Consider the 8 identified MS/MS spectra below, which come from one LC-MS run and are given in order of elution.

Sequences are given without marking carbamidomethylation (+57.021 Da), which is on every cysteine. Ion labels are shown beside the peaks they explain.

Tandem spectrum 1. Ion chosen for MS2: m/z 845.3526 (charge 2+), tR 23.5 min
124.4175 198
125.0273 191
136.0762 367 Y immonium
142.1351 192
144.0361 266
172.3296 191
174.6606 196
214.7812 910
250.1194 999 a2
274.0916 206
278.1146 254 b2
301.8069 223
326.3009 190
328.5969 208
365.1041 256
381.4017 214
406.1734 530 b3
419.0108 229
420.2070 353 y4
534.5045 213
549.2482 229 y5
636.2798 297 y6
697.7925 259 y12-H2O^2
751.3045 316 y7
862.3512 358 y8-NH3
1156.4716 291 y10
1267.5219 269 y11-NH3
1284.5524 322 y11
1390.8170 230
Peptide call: NYQQNYQN[Deamidated]SESGEK
ID confidence: very likely
Bond coverage: 7 of 13
Precursor neutral mass: 1688.691 Da
Residues the ladder does not order: N1-Y2, N5-Q7, S11-K14

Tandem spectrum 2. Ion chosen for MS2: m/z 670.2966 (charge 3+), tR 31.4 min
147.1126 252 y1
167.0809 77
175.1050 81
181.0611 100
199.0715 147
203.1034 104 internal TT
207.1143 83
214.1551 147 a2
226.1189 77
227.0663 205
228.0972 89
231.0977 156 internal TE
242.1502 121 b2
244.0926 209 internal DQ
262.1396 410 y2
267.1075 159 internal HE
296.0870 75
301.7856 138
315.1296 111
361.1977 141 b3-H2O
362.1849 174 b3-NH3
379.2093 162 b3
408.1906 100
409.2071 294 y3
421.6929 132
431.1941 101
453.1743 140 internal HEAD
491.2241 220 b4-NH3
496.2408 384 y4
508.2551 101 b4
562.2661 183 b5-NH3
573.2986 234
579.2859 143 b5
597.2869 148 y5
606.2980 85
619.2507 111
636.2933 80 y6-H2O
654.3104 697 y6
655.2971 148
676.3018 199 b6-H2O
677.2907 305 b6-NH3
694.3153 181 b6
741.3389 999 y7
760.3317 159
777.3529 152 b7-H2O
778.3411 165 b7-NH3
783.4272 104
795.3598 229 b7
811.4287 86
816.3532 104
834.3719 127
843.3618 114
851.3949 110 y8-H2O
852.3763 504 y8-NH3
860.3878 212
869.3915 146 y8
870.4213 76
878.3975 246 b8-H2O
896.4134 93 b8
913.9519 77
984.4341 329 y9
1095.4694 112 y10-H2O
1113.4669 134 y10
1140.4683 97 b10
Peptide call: QIHEADTTEDQSGTSFDK
ID confidence: near certain
Bond coverage: 16 of 17
Precursor neutral mass: 2007.868 Da
Residues the ladder does not order: Q1-I2

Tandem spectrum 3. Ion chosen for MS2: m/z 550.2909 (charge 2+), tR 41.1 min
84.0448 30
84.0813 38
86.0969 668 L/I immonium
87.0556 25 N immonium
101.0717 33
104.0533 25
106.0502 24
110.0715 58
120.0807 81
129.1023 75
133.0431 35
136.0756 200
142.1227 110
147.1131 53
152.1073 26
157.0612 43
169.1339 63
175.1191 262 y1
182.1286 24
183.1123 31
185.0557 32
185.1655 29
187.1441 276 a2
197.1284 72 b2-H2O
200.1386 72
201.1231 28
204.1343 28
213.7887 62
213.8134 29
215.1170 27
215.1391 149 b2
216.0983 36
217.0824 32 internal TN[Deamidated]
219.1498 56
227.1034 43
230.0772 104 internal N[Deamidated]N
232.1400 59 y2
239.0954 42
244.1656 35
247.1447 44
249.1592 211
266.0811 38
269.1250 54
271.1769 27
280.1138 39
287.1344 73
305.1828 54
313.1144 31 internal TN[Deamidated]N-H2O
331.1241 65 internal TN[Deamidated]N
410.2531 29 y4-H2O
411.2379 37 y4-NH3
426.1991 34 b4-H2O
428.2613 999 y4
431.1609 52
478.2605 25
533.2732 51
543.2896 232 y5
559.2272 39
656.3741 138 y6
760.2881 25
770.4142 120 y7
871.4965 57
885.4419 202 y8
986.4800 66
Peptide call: ITN[Deamidated]NIDPVGR
ID confidence: near certain
Bond coverage: 7 of 9
Precursor neutral mass: 1098.567 Da
Residues the ladder does not order: I1-T2, P7-V8

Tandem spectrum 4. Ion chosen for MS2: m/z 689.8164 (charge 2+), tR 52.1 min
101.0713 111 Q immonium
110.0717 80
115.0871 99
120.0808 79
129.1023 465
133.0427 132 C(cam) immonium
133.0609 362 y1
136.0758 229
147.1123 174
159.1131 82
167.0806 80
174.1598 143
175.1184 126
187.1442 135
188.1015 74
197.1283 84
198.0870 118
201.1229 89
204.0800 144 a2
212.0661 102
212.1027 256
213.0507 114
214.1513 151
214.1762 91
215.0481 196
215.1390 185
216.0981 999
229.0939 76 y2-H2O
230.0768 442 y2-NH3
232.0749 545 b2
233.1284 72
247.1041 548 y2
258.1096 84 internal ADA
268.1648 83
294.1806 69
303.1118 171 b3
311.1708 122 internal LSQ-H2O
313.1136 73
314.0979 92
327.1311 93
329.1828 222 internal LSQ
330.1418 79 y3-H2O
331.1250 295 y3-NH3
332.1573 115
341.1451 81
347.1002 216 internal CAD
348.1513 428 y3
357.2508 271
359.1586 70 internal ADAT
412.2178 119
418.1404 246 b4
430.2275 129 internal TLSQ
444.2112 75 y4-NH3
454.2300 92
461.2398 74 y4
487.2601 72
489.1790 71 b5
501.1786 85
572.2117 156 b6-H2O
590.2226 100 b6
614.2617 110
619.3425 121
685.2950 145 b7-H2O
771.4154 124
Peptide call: ACADATLSQITNN
ID confidence: near certain
Bond coverage: 9 of 12
Precursor neutral mass: 1377.618 Da
Residues the ladder does not order: A1-C2, L7-Q9

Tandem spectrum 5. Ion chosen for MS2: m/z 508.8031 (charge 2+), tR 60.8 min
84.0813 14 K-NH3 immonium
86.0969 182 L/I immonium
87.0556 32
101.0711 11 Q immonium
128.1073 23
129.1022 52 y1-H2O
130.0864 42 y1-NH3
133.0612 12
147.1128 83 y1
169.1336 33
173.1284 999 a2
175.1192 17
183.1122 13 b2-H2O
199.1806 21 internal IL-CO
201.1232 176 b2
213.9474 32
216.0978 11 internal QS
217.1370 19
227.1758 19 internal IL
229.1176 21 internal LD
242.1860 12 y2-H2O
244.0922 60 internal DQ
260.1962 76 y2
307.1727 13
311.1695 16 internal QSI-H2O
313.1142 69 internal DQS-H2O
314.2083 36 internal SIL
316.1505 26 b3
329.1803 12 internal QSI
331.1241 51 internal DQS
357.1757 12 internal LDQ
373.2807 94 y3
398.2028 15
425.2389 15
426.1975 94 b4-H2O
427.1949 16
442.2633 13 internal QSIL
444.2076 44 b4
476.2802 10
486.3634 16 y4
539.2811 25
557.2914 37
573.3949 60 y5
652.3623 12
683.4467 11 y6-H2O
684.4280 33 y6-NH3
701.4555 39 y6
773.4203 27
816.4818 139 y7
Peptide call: SLDQSILLK
ID confidence: near certain
Bond coverage: 7 of 8
Precursor neutral mass: 1015.592 Da
Residues the ladder does not order: S1-L2

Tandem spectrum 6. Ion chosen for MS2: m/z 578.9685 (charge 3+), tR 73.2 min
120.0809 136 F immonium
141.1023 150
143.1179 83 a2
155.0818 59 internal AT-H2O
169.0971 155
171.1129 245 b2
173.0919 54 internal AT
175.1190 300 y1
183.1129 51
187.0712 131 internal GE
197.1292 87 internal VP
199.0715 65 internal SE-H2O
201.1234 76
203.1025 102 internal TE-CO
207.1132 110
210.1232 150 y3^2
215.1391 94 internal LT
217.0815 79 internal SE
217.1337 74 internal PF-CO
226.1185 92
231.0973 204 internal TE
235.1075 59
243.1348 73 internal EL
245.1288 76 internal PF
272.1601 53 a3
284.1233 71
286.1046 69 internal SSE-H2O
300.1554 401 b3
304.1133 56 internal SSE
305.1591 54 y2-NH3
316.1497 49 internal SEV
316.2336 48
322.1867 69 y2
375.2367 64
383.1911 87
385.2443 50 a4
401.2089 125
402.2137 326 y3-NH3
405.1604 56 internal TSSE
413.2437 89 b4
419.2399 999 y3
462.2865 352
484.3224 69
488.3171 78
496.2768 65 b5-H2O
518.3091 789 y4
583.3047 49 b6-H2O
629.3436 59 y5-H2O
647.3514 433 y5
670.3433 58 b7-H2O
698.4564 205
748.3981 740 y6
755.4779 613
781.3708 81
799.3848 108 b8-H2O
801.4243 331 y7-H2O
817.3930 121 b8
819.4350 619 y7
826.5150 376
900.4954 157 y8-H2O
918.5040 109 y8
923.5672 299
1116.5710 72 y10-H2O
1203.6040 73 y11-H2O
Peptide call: LGELTSSEVATEVPFR
ID confidence: near certain
Bond coverage: 11 of 15
Precursor neutral mass: 1733.884 Da
Residues the ladder does not order: L1-G2, T5-E8

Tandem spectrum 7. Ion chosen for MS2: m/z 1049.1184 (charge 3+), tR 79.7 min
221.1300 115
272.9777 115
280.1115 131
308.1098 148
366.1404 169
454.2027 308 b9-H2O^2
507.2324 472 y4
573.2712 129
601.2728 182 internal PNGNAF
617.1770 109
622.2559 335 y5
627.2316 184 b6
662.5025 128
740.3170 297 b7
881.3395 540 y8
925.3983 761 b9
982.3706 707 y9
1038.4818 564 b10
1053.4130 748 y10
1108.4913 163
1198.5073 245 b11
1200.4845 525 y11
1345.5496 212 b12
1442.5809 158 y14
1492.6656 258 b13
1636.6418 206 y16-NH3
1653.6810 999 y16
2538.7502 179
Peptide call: TGHESDINAICFFPNGNAFATGSDDATCR
ID confidence: very likely
Bond coverage: 14 of 28
Precursor neutral mass: 3144.333 Da
Residues the ladder does not order: T1-D6, N8-A9, P14-N15, G16-A18, G22-D24, A26-R29

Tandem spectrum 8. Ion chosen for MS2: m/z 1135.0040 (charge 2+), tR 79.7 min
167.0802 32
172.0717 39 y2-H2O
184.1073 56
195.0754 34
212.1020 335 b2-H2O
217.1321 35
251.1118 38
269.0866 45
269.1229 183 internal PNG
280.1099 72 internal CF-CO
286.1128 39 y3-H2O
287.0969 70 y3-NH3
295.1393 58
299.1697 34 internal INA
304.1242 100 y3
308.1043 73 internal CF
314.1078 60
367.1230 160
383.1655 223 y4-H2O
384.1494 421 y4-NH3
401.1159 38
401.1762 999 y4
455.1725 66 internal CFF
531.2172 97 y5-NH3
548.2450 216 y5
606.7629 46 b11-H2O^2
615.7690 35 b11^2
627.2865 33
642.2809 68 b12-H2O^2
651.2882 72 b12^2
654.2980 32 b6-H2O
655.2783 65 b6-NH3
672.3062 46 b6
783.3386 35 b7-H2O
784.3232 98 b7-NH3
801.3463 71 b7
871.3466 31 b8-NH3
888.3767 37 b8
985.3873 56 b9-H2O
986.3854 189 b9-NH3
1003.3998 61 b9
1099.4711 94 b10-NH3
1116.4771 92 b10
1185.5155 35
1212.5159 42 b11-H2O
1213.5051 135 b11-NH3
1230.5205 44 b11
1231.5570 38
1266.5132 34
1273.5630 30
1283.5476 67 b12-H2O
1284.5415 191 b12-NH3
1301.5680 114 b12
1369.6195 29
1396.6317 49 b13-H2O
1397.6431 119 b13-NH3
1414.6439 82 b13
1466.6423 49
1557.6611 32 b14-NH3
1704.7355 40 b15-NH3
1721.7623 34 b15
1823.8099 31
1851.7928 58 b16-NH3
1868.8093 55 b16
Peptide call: QTFTGHESDINAICFFPNGN
ID confidence: near certain
Bond coverage: 11 of 19
Precursor neutral mass: 2267.993 Da
Residues the ladder does not order: Q1-H6, C14-F15, N18-N20

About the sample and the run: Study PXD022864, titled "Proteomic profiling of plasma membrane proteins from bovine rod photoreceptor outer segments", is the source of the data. Species in the dataset: Bos taurus and Mus musculus. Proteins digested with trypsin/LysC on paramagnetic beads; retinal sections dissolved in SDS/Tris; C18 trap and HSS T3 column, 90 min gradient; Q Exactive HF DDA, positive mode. Experimental condition: material: retina serial section; section number: 3. Digest: trypsin. Fragment spectra were generated by HCD and measured on Q Exactive HF.